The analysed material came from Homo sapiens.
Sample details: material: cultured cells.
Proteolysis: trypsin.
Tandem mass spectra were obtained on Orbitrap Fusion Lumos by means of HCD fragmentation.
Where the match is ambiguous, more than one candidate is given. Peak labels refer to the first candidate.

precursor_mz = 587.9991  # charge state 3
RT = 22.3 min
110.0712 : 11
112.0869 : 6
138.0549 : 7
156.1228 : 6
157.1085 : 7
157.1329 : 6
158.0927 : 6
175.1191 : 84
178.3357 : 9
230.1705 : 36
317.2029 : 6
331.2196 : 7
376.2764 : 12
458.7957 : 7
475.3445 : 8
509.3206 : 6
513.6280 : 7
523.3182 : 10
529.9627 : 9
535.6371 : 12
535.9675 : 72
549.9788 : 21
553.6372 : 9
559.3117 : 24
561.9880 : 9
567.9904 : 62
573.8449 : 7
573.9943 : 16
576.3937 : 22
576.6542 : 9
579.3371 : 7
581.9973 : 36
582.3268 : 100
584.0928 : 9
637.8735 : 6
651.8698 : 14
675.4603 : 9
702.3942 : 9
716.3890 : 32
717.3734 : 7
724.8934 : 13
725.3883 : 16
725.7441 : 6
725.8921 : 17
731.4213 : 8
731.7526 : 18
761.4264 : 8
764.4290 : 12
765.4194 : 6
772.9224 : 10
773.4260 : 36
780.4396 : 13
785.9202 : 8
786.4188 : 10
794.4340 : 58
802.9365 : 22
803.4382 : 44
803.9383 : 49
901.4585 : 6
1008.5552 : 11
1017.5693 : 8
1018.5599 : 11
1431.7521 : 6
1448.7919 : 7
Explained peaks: 175.1191 [y1 +R]; 331.2196 [y2 +R]; 717.3734 [y5 +EQE]; 317.2029 [b1 +[+229.1629]-S]; 458.7957 [b4++ +LK[+229.1629]E]; 523.3182 [b5++ +E]; 651.8698 [b7++ +EQ]; 716.3890 [b8++ +E]; 794.4340 [b9++ +R]; 157.1085 [y1-H2O]; 158.0927 [y1-NH3]; 785.9202 [b9-NH3++]; 581.9973 [prec-H2O+++]; 582.3268 [prec-NH3+++]; 112.0869 [R-NH3 immonium]; 230.1705 [intact tag]; 786.4188 [b9-NH3++ isotope]
Candidate sequences:
1. [+229.1629]-SLK[+229.1629]EEEQERR	0.99
Calculated mass: 1760.9787 Da
Taxon: Homo sapiens
Measured neutral mass: 1760.975 Da